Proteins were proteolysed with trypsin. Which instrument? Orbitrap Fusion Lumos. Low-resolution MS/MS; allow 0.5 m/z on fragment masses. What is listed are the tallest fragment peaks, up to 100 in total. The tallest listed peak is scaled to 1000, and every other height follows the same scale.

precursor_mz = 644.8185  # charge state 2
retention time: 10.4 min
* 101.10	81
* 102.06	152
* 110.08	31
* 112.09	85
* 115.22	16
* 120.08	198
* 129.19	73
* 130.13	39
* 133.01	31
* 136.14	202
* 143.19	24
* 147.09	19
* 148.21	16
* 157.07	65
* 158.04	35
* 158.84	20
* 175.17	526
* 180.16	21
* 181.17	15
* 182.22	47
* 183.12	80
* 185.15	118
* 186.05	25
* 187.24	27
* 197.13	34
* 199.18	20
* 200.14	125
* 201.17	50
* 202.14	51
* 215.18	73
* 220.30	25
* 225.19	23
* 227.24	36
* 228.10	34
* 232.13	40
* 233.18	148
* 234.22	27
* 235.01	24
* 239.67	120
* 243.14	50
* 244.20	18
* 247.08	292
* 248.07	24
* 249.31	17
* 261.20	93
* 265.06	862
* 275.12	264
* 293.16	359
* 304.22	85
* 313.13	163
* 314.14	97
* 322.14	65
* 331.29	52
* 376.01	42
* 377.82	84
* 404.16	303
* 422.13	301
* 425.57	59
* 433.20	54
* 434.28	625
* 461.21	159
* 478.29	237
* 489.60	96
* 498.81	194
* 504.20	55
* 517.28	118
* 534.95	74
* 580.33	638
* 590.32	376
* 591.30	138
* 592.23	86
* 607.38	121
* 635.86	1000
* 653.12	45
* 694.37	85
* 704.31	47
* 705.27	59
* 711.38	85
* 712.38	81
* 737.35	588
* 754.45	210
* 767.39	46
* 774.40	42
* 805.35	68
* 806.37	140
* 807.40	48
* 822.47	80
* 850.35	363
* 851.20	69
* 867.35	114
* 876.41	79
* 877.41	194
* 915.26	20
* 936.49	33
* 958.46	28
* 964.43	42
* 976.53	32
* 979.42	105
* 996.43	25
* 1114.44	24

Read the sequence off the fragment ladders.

Precursor m/z = 644.8185, charge = 2+, neutral mass = 1287.622 Da.

y series from the C-terminal end, starting value H2O + H+ (19.018):
y1 175.17: +156.15 = R
y2 331.29: +156.12 = R
y3 478.29: +147.00 = F
y4 607.38: +129.09 = E
y5 754.45: +147.07 = F
The gap from the last y ion to the whole peptide (MH+) is 534.18, which corresponds to a gap of unknown composition

The b series goes from the N-terminus, and its starting value is a proton (1.007):
b2 293.16: +292.15 = a gap consistent with E + Y
b3 422.13: +128.97 = E
b 958.46: +536.33 = a gap of unknown composition
b 1114.44: +155.98 = R
Last b ion to MH+ minus water: 156.18 = R

b 422.13 plus y 754.45 differs from the neutral mass plus two protons by 113.06 = L/I

Reading, N- to C-terminus: [292.15]ELFEFRR (unresolved stretches are given as masses). L stands for leucine or isoleucine, which have the same mass.

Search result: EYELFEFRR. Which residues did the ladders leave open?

292.15: EY, 292.106 by calculation
Calculated mass 1287.625 Da; observed 1287.622 Da.

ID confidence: 99%
Fragment matches:
* 175.17 = y1 +R
* 331.29 = y2 +R
* 478.29 = y3 +F
* 607.38 = y4 +E
* 304.22 = y4^2
* 754.45 = y5 +F
* 377.82 = y5^2
* 434.28 = y6^2 +L
* 498.81 = y7^2 +E
* 580.33 = y8^2 +Y
* 293.16 = b2 +EY
* 422.13 = b3 +E
* 958.46 = b7
* 1114.44 = b8 +R
* 461.21 = y3-NH3
* 590.32 = y4-NH3
* 275.12 = b2-H2O
* 404.16 = b3-H2O
* 517.28 = b4-H2O
* 102.06 = a1
* 265.06 = a2
* 635.86 = precursor-H2O^2
* 120.08 = Imm-F
* 136.14 = Imm-Y
* 591.30 = y4-NH3 M+1